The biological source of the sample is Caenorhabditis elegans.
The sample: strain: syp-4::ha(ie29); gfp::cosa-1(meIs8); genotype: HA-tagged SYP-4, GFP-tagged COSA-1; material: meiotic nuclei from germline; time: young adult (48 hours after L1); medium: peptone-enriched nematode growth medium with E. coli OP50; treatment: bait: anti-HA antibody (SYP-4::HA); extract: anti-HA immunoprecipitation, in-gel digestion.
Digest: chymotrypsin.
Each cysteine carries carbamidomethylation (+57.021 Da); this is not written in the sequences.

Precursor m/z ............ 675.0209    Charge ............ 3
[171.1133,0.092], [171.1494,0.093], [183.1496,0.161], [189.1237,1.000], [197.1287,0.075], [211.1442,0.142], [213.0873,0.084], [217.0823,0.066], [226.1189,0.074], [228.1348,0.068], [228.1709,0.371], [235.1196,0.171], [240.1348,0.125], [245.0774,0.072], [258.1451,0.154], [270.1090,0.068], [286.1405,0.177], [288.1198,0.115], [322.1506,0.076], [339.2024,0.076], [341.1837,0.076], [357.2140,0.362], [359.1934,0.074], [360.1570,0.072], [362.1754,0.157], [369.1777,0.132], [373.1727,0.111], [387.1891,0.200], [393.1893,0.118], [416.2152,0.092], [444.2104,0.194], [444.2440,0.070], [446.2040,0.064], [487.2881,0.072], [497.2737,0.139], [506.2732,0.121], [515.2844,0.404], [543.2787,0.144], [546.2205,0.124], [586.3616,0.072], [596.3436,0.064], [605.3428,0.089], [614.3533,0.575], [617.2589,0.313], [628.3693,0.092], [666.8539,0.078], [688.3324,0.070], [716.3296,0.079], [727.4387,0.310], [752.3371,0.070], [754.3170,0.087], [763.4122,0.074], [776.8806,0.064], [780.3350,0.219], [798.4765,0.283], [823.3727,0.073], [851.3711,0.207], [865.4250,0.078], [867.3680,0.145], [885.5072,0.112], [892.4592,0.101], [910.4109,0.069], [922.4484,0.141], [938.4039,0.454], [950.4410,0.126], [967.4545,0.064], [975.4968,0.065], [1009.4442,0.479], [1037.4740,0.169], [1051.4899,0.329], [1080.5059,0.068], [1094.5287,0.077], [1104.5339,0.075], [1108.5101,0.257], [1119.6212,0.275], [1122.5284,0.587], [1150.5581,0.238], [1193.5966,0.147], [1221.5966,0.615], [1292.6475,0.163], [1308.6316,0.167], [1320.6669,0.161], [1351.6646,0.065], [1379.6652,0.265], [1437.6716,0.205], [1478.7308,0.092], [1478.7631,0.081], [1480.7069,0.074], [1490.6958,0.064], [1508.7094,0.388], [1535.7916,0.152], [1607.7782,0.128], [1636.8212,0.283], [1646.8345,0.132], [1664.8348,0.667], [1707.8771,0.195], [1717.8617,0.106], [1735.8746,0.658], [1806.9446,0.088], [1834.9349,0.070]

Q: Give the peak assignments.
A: y2 = 189.1237, b2 = 228.1709, b3 = 357.2140, b4 = 444.2440, b5 = 515.2844, b5^2 = 258.1451, b6 = 614.3533, b7 = 727.4387, b8 = 798.4765, b9 = 885.5072, b11 = 1119.6212, b14 = 1478.7631, b15 = 1535.7916, b16 = 1664.8348, b17 = 1735.8746, b18 = 1834.9349, y2-H2O = 171.1133, b2-NH3 = 211.1442, b3-H2O = 339.2024, b5-H2O = 497.2737, b6-H2O = 596.3436, b16-H2O = 1646.8345, b17-H2O = 1717.8617, a5 = 487.2881, a6 = 586.3616, a17 = 1707.8771, a18 = 1806.9446, int(ESA-H2O) = 270.1090, int(ESA) = 288.1198, int(SPH) = 322.1506, int(PDF) = 360.1570, int(ESAV) = 387.1891, int(ASPH) = 393.1893, int(KESA) = 416.2152, int(PDFGE) = 546.2205, int(PDFGEA) = 617.2589

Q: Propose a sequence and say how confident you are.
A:
1. VKESAVIASPHPDFGEAVVA | very strong, 99%

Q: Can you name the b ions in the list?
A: b2, b3, b4, b5, b6, b7, b8, b9, b11, b14, b15, b16, b17 and b18.

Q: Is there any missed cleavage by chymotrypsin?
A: Cleavage did not occur after F14; the total is 1.